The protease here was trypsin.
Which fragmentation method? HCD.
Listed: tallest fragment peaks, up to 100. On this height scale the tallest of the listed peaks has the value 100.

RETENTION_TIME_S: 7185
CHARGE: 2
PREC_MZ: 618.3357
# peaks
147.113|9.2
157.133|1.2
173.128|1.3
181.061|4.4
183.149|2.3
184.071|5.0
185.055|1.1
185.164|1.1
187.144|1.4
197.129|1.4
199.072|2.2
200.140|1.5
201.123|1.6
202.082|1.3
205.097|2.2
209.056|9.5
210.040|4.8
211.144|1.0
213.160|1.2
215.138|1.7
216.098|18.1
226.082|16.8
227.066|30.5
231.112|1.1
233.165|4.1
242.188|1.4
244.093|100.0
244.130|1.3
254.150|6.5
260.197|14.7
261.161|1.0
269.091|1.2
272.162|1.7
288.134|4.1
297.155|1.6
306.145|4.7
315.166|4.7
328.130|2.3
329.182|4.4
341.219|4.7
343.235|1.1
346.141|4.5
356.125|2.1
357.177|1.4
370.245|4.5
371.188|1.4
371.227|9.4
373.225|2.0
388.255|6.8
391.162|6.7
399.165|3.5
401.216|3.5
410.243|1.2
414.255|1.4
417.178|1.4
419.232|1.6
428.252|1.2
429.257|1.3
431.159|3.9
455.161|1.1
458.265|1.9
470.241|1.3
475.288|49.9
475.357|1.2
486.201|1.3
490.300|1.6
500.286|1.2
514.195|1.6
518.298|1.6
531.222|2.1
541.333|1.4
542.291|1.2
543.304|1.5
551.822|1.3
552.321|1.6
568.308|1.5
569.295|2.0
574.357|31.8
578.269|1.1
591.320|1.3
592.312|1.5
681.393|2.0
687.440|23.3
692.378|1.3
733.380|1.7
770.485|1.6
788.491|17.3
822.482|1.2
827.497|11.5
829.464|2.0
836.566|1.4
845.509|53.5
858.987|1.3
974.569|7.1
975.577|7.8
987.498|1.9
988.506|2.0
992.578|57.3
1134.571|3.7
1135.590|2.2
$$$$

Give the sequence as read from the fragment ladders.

Precursor (2+) at m/z 618.3357: neutral mass 1234.657 Da.

For the y series, read from the C-terminus and start from water plus a proton (19.018):
y1 147.113: +128.095 = K
y2 260.197: +113.084 = L/I
y3 388.255: +128.058 = Q
y4 475.288: +87.033 = S
y5 574.357: +99.069 = V
y6 687.440: +113.083 = L/I
y7 788.491: +101.051 = T
y8 845.509: +57.018 = G
y9 992.578: +147.069 = F
The last y ion falls 243.09 short of MH+, which corresponds to perhaps D + Q, or E + N, or G + W (order unknown)

b-ion ladder, read starting at the N-terminus, from a single proton (1.007):
b2 244.093: +243.086 = perhaps D + Q, or E + N, or G + W (order unknown)
b3 391.162: +147.069 = F

Reading, N- to C-terminus: [gap 243.086]FGTLVSQLK (unresolved stretches are given as masses). I and L are not distinguished.

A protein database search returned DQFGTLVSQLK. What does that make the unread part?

243.086 = DQ (calculated 243.086)
Calculated mass 1234.656 Da; observed 1234.657 Da.

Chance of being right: 99%
Assigned peaks:
147.113	y1
185.164	int(LV-CO)
187.144	int(TL-CO)
197.129	int(TL-H2O)
205.097	int(FG)
213.160	int(LV)
215.138	int(TL)
216.098	a2
226.082	b2-H2O
227.066	b2-NH3
242.188	y2-H2O
244.093	b2
254.150	int(GTL-H2O)
260.197	y2
272.162	int(GTL)
288.134	int(FGT-H2O)
297.155	int(VSQ-H2O)
306.145	int(FGT)
315.166	int(VSQ)
329.182	int(SQL)
370.245	y3-H2O
371.227	y3-NH3
388.255	y3
391.162	b3
414.255	y8-H2O^2+
419.232	int(FGTL)
428.252	int(LVSQ)
431.159	b4-NH3
458.265	y4-NH3
475.288	y4
531.222	b5-H2O
551.822	y10-H2O^2+
552.321	y10-H2O^2+ isotope
574.357	y5
687.440	y6
788.491	y7
827.497	y8-H2O
845.509	y8
974.569	y9-H2O
975.577	y9-H2O isotope
992.578	y9